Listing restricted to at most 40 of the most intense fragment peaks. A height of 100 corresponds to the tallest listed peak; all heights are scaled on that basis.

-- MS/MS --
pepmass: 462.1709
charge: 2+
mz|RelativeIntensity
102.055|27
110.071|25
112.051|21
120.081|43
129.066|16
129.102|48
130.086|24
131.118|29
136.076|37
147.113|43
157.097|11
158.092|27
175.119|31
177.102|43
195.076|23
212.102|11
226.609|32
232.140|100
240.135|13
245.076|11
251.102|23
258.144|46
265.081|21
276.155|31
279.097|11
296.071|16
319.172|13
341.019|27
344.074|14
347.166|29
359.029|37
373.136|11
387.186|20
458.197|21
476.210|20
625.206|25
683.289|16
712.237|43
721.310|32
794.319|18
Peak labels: y1 +R (175.119), y2 +G (232.140), y3 +D (347.166), y4 +E (476.210), y5 +C(+45.99) (625.206), y6 +S (712.237), b2 +NP (212.102), y1-NH3 (158.092), y4-H2O (458.197), b2-NH3 (195.076), E immonium (102.055)
Putative peptide: NPSC(+45.99)EDGR - 99%
PTMs: methylthio (MMTS) blocking on C4; Elemental formula: C33H54N12O15S2; Calculated mass: 922.3273 Da; Precursor mass error: -0.1 ppm; Explained intensity: 33%; Bonds covered: 6 of 7; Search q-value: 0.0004; Taxon: Homo sapiens; Observed mass: 922.327 Da; Residues whose order the peaks leave open: N1-P2

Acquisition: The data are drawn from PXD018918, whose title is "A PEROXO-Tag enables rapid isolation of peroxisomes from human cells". This sample is of Homo sapiens origin. Conditions of this sample: strain: HEK293T; material: whole-cell lysate; extract: none (whole-cell digest); pool: Control-PEROXO and HA-PEROXO cells combined, high pH fractionated. The digesting enzyme was trypsin. Data were collected on Q Exactive HF-X.